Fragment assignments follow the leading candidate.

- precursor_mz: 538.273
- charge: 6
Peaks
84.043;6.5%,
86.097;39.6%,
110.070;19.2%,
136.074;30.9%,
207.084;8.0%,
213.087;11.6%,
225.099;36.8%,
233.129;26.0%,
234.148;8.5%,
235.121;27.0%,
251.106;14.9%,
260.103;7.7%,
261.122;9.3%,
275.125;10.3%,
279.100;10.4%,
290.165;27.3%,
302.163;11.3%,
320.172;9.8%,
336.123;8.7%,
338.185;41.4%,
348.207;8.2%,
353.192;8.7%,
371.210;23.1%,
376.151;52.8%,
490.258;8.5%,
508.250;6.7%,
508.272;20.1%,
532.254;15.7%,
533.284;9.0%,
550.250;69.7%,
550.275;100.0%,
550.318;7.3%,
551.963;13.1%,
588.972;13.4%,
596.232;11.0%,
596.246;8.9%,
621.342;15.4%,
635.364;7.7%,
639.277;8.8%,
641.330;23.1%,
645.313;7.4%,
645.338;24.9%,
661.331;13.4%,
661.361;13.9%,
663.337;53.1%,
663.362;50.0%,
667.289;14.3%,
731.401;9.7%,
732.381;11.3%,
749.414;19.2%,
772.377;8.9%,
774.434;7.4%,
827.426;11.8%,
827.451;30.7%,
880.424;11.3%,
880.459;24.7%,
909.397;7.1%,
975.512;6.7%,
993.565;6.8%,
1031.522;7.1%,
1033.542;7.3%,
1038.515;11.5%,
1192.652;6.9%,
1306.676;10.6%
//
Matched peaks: 234.148 = y(2), 371.210 = y(3), 508.272 = y(4), 621.342 = y(5), 749.414 = y(6), 880.459 = y(7), 1192.652 = y(10), 1306.676 = y(11), 827.426 = y(14)++, 551.963 = y(14)+++, 225.099 = b(2), 338.185 = b(3), 550.275 = b(5), 663.337 = b(6), 1038.515 = b(9), 353.192 = y(3)-H2O, 490.258 = y(4)-H2O, 731.401 = y(6)-H2O, 732.381 = y(6)-NH3, 975.512 = y(8)-H2O, 645.313 = y(11)-NH3++, 207.084 = b(2)-H2O, 320.172 = b(3)-H2O, 532.254 = b(5)-H2O, 645.338 = b(6)-H2O, 213.087 = int(PD), 235.121 = int(PH), 251.106 = int(YD-CO), 275.125 = int(HH), 279.100 = int(YD), 336.123 = int(DYG), 348.207 = int(PHI), 376.151 = int(PYD), 533.284 = int(PHINA), 86.097 = L/I immonium, 110.070 = H immonium, 136.074 = Y immonium
Top hit: HSLPDLPYDYGALEPHINAQIMQLHHSK, 90%
Formula: C145H218N40O42S | Share of listed intensity explained: 64% | Protein: Superoxide dismutase [Mn], mitochondrial (SOD2, P04179) | Protein positions: 26-53 | Species: Homo sapiens | Precursor neutral mass: 3223.594 Da

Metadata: Taxonomy: Homo sapiens. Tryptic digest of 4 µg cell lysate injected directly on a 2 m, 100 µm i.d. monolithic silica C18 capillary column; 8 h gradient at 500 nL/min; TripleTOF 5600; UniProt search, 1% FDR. Proteins were subjected to digestion with trypsin. Spectra from TripleTOF 5600.